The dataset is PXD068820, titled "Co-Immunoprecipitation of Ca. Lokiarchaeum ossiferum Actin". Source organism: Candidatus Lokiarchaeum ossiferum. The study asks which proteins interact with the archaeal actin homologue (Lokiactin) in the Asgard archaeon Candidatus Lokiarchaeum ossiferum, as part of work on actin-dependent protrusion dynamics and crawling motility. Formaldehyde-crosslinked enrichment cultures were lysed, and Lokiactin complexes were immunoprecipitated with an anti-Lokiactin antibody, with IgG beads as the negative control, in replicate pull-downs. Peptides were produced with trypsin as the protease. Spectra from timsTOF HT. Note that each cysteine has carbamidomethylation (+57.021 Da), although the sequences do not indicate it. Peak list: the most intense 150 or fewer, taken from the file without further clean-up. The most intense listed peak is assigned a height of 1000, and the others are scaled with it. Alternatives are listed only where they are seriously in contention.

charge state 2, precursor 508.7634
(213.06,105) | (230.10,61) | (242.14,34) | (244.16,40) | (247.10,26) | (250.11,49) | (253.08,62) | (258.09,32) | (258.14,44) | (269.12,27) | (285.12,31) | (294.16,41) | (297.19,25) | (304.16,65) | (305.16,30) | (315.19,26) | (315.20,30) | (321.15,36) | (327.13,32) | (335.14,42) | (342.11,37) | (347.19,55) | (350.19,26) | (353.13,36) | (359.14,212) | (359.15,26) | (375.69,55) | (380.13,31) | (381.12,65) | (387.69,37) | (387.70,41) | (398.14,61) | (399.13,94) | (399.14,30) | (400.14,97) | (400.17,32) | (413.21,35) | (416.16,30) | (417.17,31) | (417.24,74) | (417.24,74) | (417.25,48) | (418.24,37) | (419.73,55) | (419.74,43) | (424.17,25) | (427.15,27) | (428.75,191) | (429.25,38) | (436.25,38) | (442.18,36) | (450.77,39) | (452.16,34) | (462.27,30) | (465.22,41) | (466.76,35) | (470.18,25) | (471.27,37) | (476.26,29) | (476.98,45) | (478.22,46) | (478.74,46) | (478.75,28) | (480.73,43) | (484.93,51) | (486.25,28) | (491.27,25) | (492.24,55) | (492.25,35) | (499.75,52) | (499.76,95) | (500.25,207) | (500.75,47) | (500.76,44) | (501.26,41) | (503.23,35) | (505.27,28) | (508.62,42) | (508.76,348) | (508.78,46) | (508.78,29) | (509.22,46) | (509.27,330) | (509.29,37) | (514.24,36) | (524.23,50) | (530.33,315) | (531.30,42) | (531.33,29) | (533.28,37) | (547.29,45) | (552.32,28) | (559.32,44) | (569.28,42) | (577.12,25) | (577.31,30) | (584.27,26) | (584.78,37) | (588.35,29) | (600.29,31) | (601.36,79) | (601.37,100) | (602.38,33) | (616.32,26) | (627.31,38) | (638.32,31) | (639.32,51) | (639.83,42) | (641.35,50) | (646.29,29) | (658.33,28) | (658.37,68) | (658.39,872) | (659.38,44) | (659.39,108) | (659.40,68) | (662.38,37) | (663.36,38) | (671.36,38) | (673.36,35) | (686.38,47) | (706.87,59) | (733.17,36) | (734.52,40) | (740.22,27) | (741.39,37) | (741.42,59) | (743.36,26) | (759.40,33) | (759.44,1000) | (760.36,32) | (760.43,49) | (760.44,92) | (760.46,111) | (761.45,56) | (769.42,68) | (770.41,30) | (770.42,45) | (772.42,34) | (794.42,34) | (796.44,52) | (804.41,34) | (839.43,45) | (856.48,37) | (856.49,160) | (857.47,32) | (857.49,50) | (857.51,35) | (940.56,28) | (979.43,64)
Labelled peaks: 258.09 -> b2 | 304.16 -> y2 | 305.16 -> y2 13C | 359.14 -> b3 | 416.16 -> b4 | 417.24 -> y3 | 418.24 -> y3 13C | 419.74 -> y8-18(2+) | 428.75 -> y8(2+) | 429.25 -> y8(2+) 13C | 499.75 -> precursor-18(2+) | 500.25 -> precursor-17(2+) | 500.75 -> precursor-17(2+) 13C | 500.76 -> precursor-17(2+) 13C | 508.76 -> precursor(2+) | 530.33 -> y4 | 531.33 -> y4 13C | 600.29 -> b6 | 601.36 -> y5 | 641.35 -> y6-17 | 658.39 -> y6 | 659.39 -> y6 13C | 659.40 -> y6 13C | 741.42 -> y7-18 | 759.44 -> y7 | 760.44 -> y7 13C | 856.49 -> y8
Best hit: CPTGALIER
Estimated probability: 0.99
Alternatives: none in contention
PTMs: only the fixed ones
Formula: C42H73N13O14S
Precursor mass error: +0.2 ppm
Backbone bonds with an ion: 7 of 8
Protein: NAD(P)H-quinone oxidoreductase subunit I, chloroplastic (NEF87_001209, A0ABY6HR14)
Position in protein: 201-209
Species: Candidatus Lokiarchaeum
Peptide ends: one end was not made by the enzyme